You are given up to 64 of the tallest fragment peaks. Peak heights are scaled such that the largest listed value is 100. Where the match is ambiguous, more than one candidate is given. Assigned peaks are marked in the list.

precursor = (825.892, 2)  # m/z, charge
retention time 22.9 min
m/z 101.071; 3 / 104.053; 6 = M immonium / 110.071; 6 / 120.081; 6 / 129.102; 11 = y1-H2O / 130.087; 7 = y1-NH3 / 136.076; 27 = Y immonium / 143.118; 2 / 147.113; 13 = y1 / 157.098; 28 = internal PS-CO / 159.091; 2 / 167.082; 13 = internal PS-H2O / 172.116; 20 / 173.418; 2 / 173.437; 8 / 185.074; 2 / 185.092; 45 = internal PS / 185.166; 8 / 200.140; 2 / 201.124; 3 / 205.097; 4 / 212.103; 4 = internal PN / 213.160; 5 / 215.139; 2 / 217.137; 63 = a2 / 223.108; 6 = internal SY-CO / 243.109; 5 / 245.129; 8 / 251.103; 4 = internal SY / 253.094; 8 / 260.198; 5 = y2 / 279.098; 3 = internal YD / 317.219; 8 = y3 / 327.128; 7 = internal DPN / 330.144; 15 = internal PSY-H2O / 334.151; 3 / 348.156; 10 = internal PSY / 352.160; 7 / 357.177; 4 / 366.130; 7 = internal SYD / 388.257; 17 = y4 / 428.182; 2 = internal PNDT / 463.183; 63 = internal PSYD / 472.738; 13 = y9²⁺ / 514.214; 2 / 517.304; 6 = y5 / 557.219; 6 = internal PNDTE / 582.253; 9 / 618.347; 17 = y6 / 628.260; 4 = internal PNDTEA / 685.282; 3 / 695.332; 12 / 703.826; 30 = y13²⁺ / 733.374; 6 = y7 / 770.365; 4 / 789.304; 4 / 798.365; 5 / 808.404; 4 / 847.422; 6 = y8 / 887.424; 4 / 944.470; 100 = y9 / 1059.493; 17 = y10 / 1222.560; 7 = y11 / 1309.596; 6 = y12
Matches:
* MIPSYDPNDTEAGLK - 99%
Modifications: none | Calculated monoisotopic mass: 1649.7607 Da | Explained intensity: 79% | From protein: Indole-3-acetic acid-amido synthetase GH3.17 (GH3.17, Q9FZ87) | Order taken from the database: M1-I2

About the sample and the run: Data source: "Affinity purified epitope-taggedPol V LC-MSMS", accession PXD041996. Derived from Arabidopsis thaliana. Experimental condition: strain: T87 cell line; material: cultured cells; genotype: stably expressing 3xFLAG-10xHis-NRPE1 and GFP; extract: anti-FLAG affinity purified Pol V complex; medium: JPL3 medium. Digestion protease: trypsin. Data were collected with HCD fragmentation on Q Exactive.